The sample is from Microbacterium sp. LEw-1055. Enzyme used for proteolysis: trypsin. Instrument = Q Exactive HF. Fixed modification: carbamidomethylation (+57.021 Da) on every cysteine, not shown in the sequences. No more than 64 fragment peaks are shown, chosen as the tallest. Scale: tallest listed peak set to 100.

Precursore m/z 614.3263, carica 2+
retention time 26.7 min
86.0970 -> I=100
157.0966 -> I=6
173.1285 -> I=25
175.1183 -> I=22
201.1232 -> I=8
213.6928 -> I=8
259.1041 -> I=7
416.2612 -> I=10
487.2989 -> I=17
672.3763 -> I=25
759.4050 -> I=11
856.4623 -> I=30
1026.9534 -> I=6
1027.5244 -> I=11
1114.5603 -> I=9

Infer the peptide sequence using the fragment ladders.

The neutral mass calculated from the precursor m/z 614.3263 and charge 2+ is 1226.638 Da.

With water plus a proton (19.018) as the starting point, the y ladder from the C-terminus reads:
y1 175.1183: +156.1005 = R
y ion 416.2612: +241.1429 = possibly L/I + Q
y ion 487.2989: +71.0377 = A
y ion 672.3763: +185.0774 = possibly A + N, or G + Q
y ion 759.4050: +87.0287 = S
y ion 856.4623: +97.0573 = P
y ion 1027.5244: +171.0621 = possibly G + N
y ion 1114.5603: +87.0359 = S
Subtract the last y ion from the whole peptide (MH+): 113.09 = L/I

Result: LS<gap 171.0621>PS<gap 185.0774>A<gap 241.1429>R, incomplete where a mass is shown. Read L as L or I.

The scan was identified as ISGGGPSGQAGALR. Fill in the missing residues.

171.0621 Da is GGG, whose residues add up to 171.064.
185.0774 Da is GQ, whose residues add up to 185.080.
241.1429 Da is GAL, whose residues add up to 241.143.
Calculated mass 1226.637 Da; observed 1226.638 Da.

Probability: 99%
Fragment annotation: 86.10 [imm(L/I)], 173.13 [a(2)+], 175.12 [y(1)+], 201.12 [b(2)+], 259.10 [internal SGGG], 416.26 [y(4)+], 487.30 [y(5)+], 672.38 [y(7)+], 759.41 [y(8)+], 856.46 [y(9)+], 1027.52 [y(12)+], 1114.56 [y(13)+]